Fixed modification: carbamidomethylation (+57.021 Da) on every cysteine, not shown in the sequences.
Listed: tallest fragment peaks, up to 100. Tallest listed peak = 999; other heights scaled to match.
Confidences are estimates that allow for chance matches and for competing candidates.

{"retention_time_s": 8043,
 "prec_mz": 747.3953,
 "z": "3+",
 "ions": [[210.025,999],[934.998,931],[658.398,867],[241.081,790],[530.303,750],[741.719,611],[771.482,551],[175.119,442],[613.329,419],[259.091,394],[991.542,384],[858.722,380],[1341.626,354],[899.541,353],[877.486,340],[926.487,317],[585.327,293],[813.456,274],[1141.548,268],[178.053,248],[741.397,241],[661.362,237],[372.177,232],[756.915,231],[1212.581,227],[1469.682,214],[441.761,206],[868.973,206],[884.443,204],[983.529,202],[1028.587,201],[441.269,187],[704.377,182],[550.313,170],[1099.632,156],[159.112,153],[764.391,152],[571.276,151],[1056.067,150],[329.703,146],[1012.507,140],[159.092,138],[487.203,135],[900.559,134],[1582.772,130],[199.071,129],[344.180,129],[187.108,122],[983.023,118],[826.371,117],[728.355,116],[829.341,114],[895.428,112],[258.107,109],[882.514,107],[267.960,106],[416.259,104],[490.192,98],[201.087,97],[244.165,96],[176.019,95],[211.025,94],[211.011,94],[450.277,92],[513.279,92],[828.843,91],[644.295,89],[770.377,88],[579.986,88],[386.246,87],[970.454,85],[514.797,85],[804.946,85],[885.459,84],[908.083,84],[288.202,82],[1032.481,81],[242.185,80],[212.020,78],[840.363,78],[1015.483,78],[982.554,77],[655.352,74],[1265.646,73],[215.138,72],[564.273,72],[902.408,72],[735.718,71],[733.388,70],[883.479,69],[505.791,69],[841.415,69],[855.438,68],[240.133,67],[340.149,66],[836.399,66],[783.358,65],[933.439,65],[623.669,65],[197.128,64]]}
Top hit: (+42.01)-SELDQLRQEAEQLKNQIR
Match probability: 0.99
Mods: acetylation on the N-terminus
Mass error: +3.7 ppm
Intensity explained: 65%
Bonds covered: 17 of 17
Matched peaks: 175.119: y(1), 201.087: internal EA, 241.081: b(2)-H2O, 242.185: internal LK, 258.107: internal QE, 259.091: b(2), 288.202: y(2), 329.703: y(5)++, 344.180: a(3), 372.177: b(3), 386.246: y(6)++, 416.259: y(3), 441.761: y(7)-NH3++, 450.277: y(7)++, 487.203: b(4), 505.791: y(8)-H2O++, 513.279: y(4)-NH3, 514.797: y(8)++, 530.303: y(4), 550.313: y(9)++, 571.276: b(9)++, 623.669: y(15)+++, 658.398: y(5), 661.362: y(16)+++, 704.377: y(17)+++, 741.719: parent-NH3+++, 756.915: y(12)++, 771.482: y(6), 804.946: y(13)-NH3++, 813.456: y(13)++, 868.973: y(14)-NH3++, 877.486: y(14)++, 882.514: y(7)-NH3, 884.443: b(7), 899.541: y(7), 926.487: y(15)-NH3++, 934.998: y(15)++, 983.023: y(16)-NH3++, 983.529: y(16)-NH3++ isotope, 991.542: y(16)++, 1012.507: b(8), 1028.587: y(8), 1056.067: y(17)++, 1099.632: y(9), 1141.548: b(9), 1212.581: b(10), 1341.626: b(11), 1469.682: b(12), 1582.772: b(13)

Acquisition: The study's record names Homo sapiens and Mus musculus. Protein digestion was performed with trypsin. The instrument in this experiment was Q Exactive.